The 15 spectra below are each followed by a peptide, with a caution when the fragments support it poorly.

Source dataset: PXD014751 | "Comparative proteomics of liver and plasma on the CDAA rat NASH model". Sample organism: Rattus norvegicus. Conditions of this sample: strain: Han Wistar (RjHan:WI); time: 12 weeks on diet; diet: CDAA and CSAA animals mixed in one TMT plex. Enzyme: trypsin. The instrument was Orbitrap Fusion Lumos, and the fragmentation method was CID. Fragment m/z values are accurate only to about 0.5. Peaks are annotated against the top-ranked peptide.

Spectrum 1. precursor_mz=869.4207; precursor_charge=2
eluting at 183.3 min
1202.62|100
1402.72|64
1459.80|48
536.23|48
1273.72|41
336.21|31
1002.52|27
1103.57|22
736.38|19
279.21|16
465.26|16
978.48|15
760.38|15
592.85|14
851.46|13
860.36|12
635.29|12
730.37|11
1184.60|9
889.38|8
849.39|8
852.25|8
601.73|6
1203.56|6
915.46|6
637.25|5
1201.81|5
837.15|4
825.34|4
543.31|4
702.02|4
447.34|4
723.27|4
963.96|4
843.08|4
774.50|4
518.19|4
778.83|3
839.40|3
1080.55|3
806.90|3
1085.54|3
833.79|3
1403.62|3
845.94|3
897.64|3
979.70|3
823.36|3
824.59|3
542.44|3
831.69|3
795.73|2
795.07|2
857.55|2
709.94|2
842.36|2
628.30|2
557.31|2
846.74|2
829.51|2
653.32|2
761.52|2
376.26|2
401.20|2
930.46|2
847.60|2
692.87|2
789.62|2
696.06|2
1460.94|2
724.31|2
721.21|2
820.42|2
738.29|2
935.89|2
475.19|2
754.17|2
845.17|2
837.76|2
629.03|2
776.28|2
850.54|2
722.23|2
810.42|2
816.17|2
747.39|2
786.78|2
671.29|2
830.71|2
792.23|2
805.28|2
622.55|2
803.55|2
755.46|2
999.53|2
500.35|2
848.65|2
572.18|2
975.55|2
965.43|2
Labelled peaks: 279.21 [y2], 336.21 [y3], 465.26 [y4], 518.19 [y5-H2O], 536.23 [y5], 557.31 [b3-NH3], 635.29 [y6], 736.38 [y7], 760.38 [b5], 761.52 [b5 isotope], 849.39 [y8], 850.54 [y8 isotope], 860.36 [precursor-H2O++], 889.38 [b6], 978.48 [y9], 1002.52 [b7], 1085.54 [b8-H2O], 1103.57 [b8], 1184.60 [b9-H2O], 1202.62 [b9], 1203.56 [b9 isotope], 1273.72 [b10], 1402.72 [b11], 1403.62 [b11 isotope], 1459.80 [b12], 1460.94 [b12 isotope]
Candidate: [TMT6plex]-DDNSVELTVAEGPY (0.99)

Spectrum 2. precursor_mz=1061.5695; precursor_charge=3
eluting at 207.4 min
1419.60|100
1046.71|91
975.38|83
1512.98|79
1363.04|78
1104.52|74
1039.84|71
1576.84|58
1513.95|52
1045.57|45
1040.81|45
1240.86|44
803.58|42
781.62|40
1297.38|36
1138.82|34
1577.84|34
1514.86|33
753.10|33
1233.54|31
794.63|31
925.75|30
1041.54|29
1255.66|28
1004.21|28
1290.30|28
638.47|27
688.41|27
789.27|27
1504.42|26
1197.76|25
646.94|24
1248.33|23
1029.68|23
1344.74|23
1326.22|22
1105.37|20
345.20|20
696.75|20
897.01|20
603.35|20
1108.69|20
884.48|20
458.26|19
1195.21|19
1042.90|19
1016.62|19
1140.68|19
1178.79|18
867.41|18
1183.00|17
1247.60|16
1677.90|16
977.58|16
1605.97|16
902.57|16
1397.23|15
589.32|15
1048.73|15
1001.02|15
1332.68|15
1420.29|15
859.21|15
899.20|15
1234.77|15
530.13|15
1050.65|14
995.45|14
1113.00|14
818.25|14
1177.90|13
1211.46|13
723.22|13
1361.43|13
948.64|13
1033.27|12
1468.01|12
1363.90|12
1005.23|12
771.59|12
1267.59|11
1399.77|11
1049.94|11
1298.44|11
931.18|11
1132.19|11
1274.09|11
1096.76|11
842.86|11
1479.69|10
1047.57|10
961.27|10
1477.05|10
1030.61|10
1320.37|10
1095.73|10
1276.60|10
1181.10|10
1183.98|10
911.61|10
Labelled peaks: 345.20 [b1], 458.26 [b2], 589.32 [b3], 603.35 [y7], 646.94 [b9++], 688.41 [b4], 753.10 [b11++], 789.27 [b5 or y15++], 803.58 [b12++], 884.48 [b6-H2O or b21+++], 902.57 [b6], 925.75 [b14++], 975.38 [y10], 1039.84 [b16++], 1041.54 [b7-NH3], 1104.52 [y11], 1105.37 [y11 isotope], 1140.68 [y21++], 1233.54 [y12], 1240.86 [b19++], 1247.60 [y23++], 1290.30 [b20++], 1297.38 [y24++], 1332.68 [y13], 1361.43 [b22++], 1363.04 [y25++], 1419.60 [y26++], 1479.69 [y14], 1504.42 [b26++], 1576.84 [y15], 1577.84 [y15 isotope], 1605.97 [b12], 1677.90 [y16]
Candidate: [TMT6plex]-DIMVTIRPHVLTPFVEEC[Carbamidomethyl]LVAAAGGTR isolated at M+1 (0.90)

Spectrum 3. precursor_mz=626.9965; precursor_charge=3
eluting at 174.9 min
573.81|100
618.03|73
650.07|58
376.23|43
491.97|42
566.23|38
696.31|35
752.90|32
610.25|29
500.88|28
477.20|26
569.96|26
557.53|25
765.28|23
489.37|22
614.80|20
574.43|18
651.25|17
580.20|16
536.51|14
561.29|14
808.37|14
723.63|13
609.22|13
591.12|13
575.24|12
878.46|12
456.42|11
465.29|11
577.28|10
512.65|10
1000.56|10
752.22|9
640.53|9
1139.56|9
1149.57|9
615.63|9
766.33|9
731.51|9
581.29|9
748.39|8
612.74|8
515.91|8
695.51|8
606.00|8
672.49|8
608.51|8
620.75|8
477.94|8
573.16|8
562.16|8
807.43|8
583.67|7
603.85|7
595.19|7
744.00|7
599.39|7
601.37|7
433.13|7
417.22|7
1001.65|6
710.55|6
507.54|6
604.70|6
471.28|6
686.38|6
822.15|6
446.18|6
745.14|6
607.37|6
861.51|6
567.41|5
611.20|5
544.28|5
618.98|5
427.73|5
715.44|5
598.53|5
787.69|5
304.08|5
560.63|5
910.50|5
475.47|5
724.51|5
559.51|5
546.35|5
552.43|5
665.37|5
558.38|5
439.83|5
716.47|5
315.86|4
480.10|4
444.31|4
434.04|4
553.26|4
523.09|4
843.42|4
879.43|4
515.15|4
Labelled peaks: 304.08 [y2], 433.13 [y3], 439.83 [y7++], 444.31 [b2], 456.42 [b7-H2O++], 465.29 [b7++], 491.97 [b8-H2O++], 500.88 [b8++], 557.53 [b9++], 580.20 [y4], 614.80 [b10++], 640.53 [b4], 650.07 [b11++], 723.63 [b12++], 765.28 [y6], 766.33 [y6 isotope], 878.46 [y7], 879.43 [y7 isotope], 1000.56 [b8], 1001.65 [b8 isotope]
Candidate: [TMT6plex]-TLPVSDSALNAFEER isolated at M+1 (0.90)

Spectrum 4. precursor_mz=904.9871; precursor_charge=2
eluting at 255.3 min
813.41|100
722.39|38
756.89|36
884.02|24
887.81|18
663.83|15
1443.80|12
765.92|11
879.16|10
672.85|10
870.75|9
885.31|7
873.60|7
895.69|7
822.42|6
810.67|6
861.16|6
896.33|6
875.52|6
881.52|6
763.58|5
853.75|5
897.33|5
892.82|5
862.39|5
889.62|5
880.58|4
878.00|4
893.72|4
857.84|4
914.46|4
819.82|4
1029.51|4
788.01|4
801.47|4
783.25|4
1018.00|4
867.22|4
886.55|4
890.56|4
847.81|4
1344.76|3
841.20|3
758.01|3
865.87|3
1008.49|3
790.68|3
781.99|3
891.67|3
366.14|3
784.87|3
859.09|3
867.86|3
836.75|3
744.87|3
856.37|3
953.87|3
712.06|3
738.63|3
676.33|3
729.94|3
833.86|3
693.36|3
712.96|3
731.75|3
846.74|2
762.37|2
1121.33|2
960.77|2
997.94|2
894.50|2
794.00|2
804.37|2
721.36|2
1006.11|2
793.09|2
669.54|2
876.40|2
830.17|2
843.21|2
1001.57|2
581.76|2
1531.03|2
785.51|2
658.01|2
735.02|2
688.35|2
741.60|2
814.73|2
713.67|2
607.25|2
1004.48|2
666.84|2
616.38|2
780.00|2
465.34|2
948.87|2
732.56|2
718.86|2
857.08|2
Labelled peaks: 366.14 [y3], 762.37 [y7-H2O], 801.47 [b5], 914.46 [b6], 1008.49 [y9], 1029.51 [b7], 1344.76 [b10], 1443.80 [b11]
Candidate: [TMT6plex]-ETDLLLDDSLVSLF (0.90)

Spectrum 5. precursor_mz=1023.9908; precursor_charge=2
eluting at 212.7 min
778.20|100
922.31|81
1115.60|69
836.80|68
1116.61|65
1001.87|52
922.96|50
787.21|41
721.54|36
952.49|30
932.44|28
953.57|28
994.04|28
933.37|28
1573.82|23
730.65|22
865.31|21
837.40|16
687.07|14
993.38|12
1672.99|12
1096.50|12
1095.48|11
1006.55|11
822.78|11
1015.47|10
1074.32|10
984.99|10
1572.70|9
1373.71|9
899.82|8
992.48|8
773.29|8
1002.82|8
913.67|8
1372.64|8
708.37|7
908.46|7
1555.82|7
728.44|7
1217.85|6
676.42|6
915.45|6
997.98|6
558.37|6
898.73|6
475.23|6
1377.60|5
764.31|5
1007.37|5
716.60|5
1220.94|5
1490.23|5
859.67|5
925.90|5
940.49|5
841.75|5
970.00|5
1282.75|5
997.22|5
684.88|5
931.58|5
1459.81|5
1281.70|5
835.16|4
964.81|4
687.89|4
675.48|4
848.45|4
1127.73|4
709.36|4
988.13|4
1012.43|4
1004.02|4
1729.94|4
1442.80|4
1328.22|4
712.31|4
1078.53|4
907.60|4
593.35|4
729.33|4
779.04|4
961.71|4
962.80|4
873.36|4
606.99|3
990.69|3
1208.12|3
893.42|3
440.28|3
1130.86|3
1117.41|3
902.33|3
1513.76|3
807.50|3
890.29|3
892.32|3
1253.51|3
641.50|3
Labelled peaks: 475.23 [y4], 593.35 [b3], 675.48 [y6], 687.07 [b9++], 708.37 [b4], 709.36 [b4 isotope], 787.21 [b11++], 836.80 [b12++], 837.40 [b5], 915.45 [y8-NH3], 922.31 [b14++], 932.44 [y8], 952.49 [b6], 1078.53 [y9-NH3], 1095.48 [y9], 1115.60 [b7], 1372.64 [b9], 1459.81 [b10], 1572.70 [b11]
Candidate: [TMT6plex]-LHLDEDYPC[Carbamidomethyl]SLVGNW (0.99)

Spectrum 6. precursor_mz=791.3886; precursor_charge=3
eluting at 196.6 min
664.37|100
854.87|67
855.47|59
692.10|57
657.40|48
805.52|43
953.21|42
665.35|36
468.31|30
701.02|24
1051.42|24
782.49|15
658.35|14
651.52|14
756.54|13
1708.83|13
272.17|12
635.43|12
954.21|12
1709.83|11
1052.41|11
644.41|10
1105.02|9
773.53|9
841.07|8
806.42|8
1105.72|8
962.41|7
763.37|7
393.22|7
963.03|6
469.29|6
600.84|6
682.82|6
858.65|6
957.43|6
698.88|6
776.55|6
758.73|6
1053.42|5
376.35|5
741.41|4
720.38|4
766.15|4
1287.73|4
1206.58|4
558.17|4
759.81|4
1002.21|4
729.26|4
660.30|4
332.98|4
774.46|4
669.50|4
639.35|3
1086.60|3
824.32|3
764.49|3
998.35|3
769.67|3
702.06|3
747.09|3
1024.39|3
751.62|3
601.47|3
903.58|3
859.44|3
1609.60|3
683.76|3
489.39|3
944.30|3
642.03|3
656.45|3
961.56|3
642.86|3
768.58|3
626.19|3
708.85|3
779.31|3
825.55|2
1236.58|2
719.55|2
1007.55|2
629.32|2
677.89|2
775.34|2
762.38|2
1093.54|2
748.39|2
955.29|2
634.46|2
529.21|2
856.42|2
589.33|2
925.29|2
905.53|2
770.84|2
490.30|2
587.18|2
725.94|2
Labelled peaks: 272.17 [y2], 468.31 [y4], 469.29 [y4 isotope], 634.46 [b10-H3PO4++], 657.40 [b4], 658.35 [b4 isotope], 664.37 [y6], 665.35 [y6 isotope], 692.10 [b11-H3PO4++], 756.54 [b12-H3PO4++], 805.52 [b12++], 854.87 [b13++], 953.21 [b15++], 1002.21 [b17-H3PO4++], 1007.55 [y9], 1051.42 [b17++], 1236.58 [b9], 1609.60 [b12], 1708.83 [b13], 1709.83 [b13 isotope]
Candidate: [TMT6plex]-QLSVPAS[Phospho]DEEDEVPVPVPR (0.95)

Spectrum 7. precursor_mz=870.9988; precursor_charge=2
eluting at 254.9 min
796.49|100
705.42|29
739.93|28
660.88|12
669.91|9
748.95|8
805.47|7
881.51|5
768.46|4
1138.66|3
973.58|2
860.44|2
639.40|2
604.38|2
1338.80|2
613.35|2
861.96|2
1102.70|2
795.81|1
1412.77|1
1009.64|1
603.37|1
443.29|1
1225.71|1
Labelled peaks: 443.29 [b2], 603.37 [y6], 639.40 [b4], 768.46 [b5], 860.44 [y9], 881.51 [b6], 973.58 [y10], 1009.64 [b8], 1138.66 [b9], 1225.71 [b10], 1338.80 [b11]
Candidate: [TMT6plex]-VNPVEIGAESLASLL (0.90)

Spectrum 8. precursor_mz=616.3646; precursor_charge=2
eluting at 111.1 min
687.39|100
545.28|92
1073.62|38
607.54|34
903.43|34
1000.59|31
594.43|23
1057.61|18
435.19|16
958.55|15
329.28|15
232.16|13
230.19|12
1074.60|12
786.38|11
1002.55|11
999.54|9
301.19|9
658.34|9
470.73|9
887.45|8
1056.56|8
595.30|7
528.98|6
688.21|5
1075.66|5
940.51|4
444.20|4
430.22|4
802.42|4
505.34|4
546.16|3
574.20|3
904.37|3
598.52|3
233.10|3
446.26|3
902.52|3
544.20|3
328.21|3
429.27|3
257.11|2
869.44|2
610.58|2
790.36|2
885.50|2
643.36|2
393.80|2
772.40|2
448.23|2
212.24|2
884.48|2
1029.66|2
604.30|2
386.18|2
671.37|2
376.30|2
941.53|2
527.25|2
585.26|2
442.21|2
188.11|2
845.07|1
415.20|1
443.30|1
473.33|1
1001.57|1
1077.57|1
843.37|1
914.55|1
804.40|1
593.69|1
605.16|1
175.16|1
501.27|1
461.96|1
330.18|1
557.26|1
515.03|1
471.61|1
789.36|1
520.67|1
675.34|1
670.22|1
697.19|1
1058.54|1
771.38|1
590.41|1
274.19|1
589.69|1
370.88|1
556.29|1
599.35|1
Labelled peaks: 257.11 [y2-NH3], 301.19 [a1], 328.21 [y3-NH3], 329.28 [b1], 429.27 [y4-NH3], 430.22 [b2], 446.26 [y4], 545.28 [b3], 546.16 [b3 isotope], 574.20 [y5], 607.54 [precursor-H2O++], 658.34 [b4], 687.39 [y6], 688.21 [y6 isotope], 786.38 [b5], 802.42 [y7], 869.44 [b6-H2O], 885.50 [y8-H2O], 887.45 [b6], 903.43 [y8], 904.37 [y8 isotope], 940.51 [b7-H2O], 958.55 [b7], 1057.61 [b8], 1058.54 [b8 isotope]
Candidate: [TMT6plex]-VTDIQTAVR (0.99)

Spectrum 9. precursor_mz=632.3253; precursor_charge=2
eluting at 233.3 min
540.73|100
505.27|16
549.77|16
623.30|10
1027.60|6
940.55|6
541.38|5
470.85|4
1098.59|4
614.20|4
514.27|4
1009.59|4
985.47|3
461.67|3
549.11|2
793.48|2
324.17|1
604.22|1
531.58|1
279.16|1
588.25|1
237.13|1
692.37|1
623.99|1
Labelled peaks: 237.13 [y2], 324.17 [y3], 623.30 [precursor-H2O++], 692.37 [b4], 793.48 [b5], 940.55 [b6], 1009.59 [b7-H2O], 1027.60 [b7], 1098.59 [b8]
Candidate: [TMT6plex]-ALYDTFSAF (0.99)

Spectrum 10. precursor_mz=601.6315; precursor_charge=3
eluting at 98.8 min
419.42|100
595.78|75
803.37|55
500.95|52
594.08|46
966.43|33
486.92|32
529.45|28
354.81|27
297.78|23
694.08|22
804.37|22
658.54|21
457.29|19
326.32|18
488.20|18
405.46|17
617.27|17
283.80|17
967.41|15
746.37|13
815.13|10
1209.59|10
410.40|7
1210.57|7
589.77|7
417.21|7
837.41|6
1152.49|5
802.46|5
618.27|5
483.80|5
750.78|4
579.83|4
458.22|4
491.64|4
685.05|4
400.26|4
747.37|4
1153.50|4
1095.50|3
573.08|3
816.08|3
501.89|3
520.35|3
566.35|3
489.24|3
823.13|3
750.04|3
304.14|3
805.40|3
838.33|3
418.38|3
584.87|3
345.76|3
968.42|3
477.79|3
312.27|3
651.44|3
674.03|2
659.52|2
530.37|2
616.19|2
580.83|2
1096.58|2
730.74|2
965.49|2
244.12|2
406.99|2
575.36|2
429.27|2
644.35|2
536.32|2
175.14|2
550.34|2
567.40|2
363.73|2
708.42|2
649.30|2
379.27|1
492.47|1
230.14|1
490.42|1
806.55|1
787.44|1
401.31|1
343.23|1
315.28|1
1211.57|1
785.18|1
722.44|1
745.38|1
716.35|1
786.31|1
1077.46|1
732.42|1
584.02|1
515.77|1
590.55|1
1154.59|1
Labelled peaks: 297.78 [b4++], 304.14 [y2], 326.32 [b5++], 354.81 [b6++], 400.26 [b2], 401.31 [b2 isotope], 417.21 [y3], 419.42 [b7++], 457.29 [b3], 458.22 [b3 isotope], 483.80 [y8++], 488.20 [y4], 489.24 [y4 isotope], 500.95 [b8++], 529.45 [b9++], 566.35 [a4], 594.08 [b10++], 595.78 [precursor-H2O+++], 617.27 [y5], 618.27 [y5 isotope], 651.44 [b5], 658.54 [b11++], 674.03 [y12++], 694.08 [b12++], 746.37 [y6], 747.37 [y6 isotope], 803.37 [y7], 804.37 [y7 isotope], 815.13 [b14++], 837.41 [b7], 838.33 [b7 isotope], 966.43 [y8], 967.41 [y8 isotope], 1095.50 [y9], 1096.58 [y9 isotope], 1152.49 [y10], 1153.50 [y10 isotope], 1209.59 [y11], 1210.57 [y11 isotope]
Candidate: [TMT6plex]-IGGHGGEYGEEALQ[Deamidated]R (0.98)

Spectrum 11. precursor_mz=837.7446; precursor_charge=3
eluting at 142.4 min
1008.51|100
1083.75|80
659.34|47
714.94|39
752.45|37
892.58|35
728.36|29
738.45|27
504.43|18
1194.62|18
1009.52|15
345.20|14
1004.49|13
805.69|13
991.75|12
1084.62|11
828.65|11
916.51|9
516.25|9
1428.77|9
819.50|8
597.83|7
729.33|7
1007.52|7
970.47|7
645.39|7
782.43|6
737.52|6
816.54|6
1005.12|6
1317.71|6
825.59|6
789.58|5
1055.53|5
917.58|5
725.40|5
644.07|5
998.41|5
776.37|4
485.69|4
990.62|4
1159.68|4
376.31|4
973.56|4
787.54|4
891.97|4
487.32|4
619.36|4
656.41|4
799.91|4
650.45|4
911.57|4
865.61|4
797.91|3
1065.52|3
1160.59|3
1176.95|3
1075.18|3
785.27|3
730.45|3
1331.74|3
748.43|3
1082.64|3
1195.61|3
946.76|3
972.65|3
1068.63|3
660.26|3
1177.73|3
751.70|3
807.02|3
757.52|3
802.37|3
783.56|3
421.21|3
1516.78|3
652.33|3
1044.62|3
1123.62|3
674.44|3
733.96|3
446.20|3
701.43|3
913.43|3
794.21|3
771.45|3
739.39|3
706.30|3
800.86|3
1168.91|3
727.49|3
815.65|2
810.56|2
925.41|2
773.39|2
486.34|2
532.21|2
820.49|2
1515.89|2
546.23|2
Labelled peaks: 345.20 [b1], 376.31 [y1], 487.32 [y2-NH3], 504.43 [y2], 516.25 [b3], 619.36 [y3], 659.34 [b11++], 714.94 [y9++], 727.49 [b5], 752.45 [b12++], 771.45 [y10++], 782.43 [y4], 783.56 [y4 isotope], 799.91 [y11++], 892.58 [y13++], 911.57 [y5], 913.43 [b7], 970.47 [b8], 1004.49 [b16++], 1008.51 [y6], 1009.52 [y6 isotope], 1065.52 [b9-H2O], 1068.63 [b17++], 1083.75 [y17++], 1194.62 [y7], 1195.61 [y7 isotope], 1317.71 [b11], 1331.74 [y8], 1428.77 [y9]
Candidate: [TMT6plex]-N[Deamidated]GNPNGEGLPHWPEYDQK[TMT6plex] (0.85); alternatively [TMT6plex]-NGN[Deamidated]PNGEGLPHWPEYDQK[TMT6plex] (0.10)
The peaks do not settle the modification site.

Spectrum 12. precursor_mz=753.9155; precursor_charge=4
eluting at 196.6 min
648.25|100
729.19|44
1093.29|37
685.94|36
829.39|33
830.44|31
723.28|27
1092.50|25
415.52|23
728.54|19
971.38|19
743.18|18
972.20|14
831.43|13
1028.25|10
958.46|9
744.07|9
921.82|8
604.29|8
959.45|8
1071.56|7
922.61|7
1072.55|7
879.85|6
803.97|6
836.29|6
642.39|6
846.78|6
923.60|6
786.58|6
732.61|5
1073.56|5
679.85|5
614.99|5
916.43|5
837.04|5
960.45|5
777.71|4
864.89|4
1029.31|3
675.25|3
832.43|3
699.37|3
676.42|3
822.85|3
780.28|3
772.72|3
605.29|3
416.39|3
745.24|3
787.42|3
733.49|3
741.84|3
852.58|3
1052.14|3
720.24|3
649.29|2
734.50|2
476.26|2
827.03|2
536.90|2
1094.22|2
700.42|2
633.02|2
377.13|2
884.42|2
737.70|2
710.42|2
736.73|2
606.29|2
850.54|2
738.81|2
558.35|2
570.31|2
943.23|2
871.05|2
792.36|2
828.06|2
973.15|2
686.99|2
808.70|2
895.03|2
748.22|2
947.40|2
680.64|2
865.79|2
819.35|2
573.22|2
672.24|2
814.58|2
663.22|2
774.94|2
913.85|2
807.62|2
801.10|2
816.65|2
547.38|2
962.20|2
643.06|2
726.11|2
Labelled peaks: 377.13 [y3], 415.52 [y9++], 476.26 [y4], 604.29 [y6], 605.29 [y6 isotope], 675.25 [y7], 743.18 [b9++], 829.39 [y9], 921.82 [b13++], 958.46 [y10], 971.38 [b14++], 1071.56 [y11], 1092.50 [b16++]
Candidate: [TMT6plex]-LK[TMT6plex]PEC[Carbamidomethyl]LGDISVGNVLEPGAGAVMAR isolated at M+1 (0.95)

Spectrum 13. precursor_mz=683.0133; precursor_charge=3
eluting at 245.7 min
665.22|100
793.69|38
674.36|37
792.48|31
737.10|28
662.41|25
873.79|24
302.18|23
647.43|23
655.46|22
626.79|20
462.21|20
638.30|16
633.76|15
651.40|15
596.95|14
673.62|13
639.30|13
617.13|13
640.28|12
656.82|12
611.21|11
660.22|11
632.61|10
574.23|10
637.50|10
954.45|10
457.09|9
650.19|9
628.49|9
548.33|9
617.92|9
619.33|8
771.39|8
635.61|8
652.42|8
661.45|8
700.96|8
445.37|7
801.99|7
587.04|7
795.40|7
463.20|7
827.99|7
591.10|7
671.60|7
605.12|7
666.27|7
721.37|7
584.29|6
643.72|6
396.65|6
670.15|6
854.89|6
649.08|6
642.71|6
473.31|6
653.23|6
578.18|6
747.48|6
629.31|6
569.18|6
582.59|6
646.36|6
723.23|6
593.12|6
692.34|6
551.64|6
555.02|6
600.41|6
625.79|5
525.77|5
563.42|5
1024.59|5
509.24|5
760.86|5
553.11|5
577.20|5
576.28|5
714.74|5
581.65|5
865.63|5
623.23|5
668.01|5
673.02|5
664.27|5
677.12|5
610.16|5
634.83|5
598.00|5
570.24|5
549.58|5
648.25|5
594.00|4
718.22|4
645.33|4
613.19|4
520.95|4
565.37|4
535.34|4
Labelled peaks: 302.18 [y2], 462.21 [y3], 463.20 [y3 isotope], 574.23 [b4], 674.36 [y5], 721.37 [b5], 737.10 [b12++], 771.39 [y6], 792.48 [b6], 793.69 [b13++], 873.79 [b14++]
Candidate: [TMT6plex]-SVSAFAPIC[Carbamidomethyl]NPVLC[Carbamidomethyl]PW (0.80)

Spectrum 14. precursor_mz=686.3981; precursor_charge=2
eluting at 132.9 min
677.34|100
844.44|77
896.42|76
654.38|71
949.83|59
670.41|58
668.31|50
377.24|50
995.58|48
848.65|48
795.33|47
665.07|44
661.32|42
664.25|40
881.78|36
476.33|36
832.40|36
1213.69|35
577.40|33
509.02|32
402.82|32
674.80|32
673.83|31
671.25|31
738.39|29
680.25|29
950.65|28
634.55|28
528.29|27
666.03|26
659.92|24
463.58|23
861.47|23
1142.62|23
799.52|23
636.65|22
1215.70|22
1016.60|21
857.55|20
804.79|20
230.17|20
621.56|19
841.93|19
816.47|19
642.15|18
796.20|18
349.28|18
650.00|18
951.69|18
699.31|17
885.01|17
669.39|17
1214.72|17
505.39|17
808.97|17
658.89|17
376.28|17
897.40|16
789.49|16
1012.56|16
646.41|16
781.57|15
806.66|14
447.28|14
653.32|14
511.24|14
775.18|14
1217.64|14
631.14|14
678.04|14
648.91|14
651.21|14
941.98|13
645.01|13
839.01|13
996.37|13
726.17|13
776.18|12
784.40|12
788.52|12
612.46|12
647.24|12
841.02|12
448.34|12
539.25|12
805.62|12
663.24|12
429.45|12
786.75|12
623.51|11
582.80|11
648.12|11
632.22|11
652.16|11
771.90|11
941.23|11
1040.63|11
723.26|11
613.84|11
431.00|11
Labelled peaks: 349.28 [a1], 377.24 [b1], 476.33 [b2], 511.24 [y5-NH3], 528.29 [y5], 577.40 [b3], 677.34 [precursor-H2O++], 738.39 [y7], 795.33 [y8], 796.20 [y8 isotope], 844.44 [b6], 896.42 [y9], 897.40 [y9 isotope], 995.58 [y10], 1012.56 [b8]
Candidate: [TMT6plex]-FVTGPLPAQGR (0.99)

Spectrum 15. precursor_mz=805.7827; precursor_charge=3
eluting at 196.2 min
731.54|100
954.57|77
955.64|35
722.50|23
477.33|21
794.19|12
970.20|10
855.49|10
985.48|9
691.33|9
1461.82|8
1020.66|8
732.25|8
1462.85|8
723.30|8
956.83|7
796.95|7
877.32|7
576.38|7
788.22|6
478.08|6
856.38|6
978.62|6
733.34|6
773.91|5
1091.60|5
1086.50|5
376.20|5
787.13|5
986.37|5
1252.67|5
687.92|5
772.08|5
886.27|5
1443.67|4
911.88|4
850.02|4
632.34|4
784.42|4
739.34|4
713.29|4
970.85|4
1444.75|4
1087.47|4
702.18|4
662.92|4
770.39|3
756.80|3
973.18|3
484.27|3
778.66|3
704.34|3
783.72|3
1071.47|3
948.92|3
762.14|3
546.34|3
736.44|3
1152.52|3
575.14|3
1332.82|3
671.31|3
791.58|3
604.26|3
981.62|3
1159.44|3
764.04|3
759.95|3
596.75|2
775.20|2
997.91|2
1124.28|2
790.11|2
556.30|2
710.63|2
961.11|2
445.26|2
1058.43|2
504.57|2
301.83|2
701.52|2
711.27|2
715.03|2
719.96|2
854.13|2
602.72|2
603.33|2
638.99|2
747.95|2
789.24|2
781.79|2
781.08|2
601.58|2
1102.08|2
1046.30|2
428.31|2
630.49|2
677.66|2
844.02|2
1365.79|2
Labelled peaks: 376.20 [y1], 477.33 [y2], 556.30 [b3], 576.38 [y3], 632.34 [y10++], 691.33 [y4], 722.50 [y12-H2O++], 731.54 [y12++], 784.42 [b5], 855.49 [b6], 856.38 [b6 isotope], 954.57 [b7], 955.64 [b7 isotope], 970.20 [b17++], 978.62 [y7], 1020.66 [b18++], 1091.60 [y8], 1461.82 [y12], 1462.85 [y12 isotope]
Candidate: [TMT6plex]-VQVLDAVPTN[Deamidated]GLTDADVTK[TMT6plex] (0.90)